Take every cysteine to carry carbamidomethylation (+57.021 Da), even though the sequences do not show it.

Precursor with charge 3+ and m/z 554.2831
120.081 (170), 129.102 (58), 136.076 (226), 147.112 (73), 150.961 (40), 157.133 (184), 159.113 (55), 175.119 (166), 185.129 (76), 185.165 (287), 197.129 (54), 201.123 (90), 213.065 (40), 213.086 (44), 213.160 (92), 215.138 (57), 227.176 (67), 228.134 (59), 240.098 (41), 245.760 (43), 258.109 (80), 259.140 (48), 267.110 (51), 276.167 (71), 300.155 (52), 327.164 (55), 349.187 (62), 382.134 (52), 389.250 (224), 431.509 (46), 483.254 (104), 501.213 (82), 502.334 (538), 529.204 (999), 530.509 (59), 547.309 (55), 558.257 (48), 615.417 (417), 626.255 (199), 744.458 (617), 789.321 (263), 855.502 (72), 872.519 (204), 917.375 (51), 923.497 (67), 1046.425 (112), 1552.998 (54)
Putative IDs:
* HEDFPYQEILLTR (near certain)
Mods: none; Monoisotopic mass: 1659.8257 Da; Backbone bonds with an ion: 11 of 12; Order not fixed by the main ion series: H1-E2
Fragment assignments:
- y1+, 175.119
- y2+, 276.167
- y3+, 389.250
- y4+, 502.334
- y5+, 615.417
- y6+, 744.458
- y7+, 872.519
- b2+, 267.110
- b3+, 382.134
- b4+, 529.204
- b5+, 626.255
- b6+, 789.321
- b7+, 917.375
- b8+, 1046.425
- y2-NH3+, 259.140
- y7-NH3+, 855.502
- int(LT-H2O), 197.129
- int(LT), 215.138
- int(IL), 227.176
- int(QE-H2O), 240.098
- int(QE), 258.109
- imm F, 120.081
- imm Y, 136.076

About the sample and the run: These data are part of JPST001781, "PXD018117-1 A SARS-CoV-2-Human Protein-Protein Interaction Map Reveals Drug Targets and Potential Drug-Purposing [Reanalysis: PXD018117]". Peptides were generated by digestion with trypsin. The peptides were measured on Q Exactive Plus.